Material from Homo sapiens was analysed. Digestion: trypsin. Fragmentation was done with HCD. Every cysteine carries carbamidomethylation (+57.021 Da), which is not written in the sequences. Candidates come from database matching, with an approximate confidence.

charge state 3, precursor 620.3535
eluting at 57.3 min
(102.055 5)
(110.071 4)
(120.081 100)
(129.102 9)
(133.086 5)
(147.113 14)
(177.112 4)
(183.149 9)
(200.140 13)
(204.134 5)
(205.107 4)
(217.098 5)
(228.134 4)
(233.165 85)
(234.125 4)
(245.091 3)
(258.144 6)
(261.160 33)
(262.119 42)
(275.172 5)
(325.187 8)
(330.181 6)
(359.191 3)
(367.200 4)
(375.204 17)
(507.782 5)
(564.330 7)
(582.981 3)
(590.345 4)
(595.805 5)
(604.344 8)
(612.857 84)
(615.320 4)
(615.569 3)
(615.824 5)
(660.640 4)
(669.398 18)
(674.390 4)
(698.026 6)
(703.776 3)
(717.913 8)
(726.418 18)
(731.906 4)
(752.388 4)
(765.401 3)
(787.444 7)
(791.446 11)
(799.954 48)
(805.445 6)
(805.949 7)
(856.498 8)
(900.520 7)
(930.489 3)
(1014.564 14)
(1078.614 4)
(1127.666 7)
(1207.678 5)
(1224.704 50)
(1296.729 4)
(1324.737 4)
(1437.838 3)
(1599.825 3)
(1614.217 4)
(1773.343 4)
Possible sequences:
1. FLFNLPLNIERNIQK | 0.99
PTMs: none | Molecular formula: C87H139N23O22 | Calculated monoisotopic mass: 1858.0465 Da | Matched intensity: 82% | Bonds covered: 11 of 14 | Protein match: Exocyst complex component 2 (EXOC2, Q96KP1) | Protein positions: 282-296 | Taxon: Homo sapiens
Peak labels: 102.06 is E immonium, 120.08 is F immonium, 129.10 is y1-H2O, 147.11 is y1, 200.14 is internal NL-CO, 228.13 is internal NL, 233.17 is a2, 234.13 is internal FN-CO, 258.14 is y2-NH3, 261.16 is b2, 262.12 is internal FN, 275.17 is y2, 325.19 is internal NLP, 375.20 is internal LFN, 507.78 is y8 2+, 564.33 is y9 2+, 604.34 is y10-NH3 2+, 612.86 is y10 2+, 669.40 is y11 2+, 717.91 is y12-NH3 2+, 726.42 is y12 2+, 787.44 is y6, 791.45 is y13-NH3 2+, 799.95 is y13 2+, 856.50 is y14 2+, 900.52 is y7, 1014.56 is y8, 1127.67 is y9, 1207.68 is y10-NH3, 1224.70 is y10